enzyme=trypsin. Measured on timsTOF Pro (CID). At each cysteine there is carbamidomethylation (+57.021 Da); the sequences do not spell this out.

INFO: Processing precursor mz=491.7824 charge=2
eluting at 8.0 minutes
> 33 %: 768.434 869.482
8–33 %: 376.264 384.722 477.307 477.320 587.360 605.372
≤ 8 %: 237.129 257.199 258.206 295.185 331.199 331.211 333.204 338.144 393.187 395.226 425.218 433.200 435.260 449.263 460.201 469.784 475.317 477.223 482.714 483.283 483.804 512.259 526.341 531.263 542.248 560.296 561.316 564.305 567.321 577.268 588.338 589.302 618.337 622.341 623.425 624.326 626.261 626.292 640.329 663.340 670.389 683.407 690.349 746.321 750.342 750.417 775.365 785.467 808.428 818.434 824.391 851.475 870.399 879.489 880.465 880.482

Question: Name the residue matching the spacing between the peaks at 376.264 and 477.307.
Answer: The gap is 101.043, which matches threonine (T), residue mass 101.048.

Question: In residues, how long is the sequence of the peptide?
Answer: It contains 8 residues.

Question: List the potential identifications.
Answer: LTYQTTKK, probability 98%

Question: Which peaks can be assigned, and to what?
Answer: y2-18 257.199 | y3 376.264 | y6(2+) 384.722 | y4 477.307 | precursor-17(2+) 483.283 | y5-18 587.360 | y5-17 588.338 | b5-18 589.302 | y5 605.372 | b6-18 690.349 | y6-18 750.417 | y6 768.434 | b7-18 818.434 | y7-18 851.475 | y7 869.482

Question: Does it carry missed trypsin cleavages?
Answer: Missed cleavages: 1; C-terminal to K7.

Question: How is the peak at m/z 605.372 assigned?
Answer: The identity of the m/z 605.372 peak is y5: the last 5 residues (QTTKK), charge 1+.

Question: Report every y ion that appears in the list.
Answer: y3, y4, y5, y6 and y7.